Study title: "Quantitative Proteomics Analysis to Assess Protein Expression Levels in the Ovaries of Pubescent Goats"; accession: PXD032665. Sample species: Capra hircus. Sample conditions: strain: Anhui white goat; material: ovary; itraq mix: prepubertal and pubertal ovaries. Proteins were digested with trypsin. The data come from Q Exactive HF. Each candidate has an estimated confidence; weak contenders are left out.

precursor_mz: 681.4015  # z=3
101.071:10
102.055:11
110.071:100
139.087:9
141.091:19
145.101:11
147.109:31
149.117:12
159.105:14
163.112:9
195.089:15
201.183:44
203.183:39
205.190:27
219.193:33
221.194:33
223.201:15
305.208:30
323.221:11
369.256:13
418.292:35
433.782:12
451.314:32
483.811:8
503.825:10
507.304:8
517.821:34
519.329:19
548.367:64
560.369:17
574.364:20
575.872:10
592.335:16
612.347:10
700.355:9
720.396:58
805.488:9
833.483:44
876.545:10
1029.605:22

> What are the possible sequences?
{"(+304.21)-LC(+71.04)QIPVHGASLPK(+304.21)": "90%"}

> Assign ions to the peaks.
451.314: y1, 548.367: y2, 876.545: y6, 507.304: y7++, 418.292: b1, 592.335: b2, 720.396: b3, 833.483: b4, 1029.605: b6, 612.347: b8++, 805.488: a4, 195.089: HG internal, 101.071: imm(Q), 110.071: imm(H), 305.208: intact tag

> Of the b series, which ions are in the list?
b1, b2, b3, b4, b6 and b8.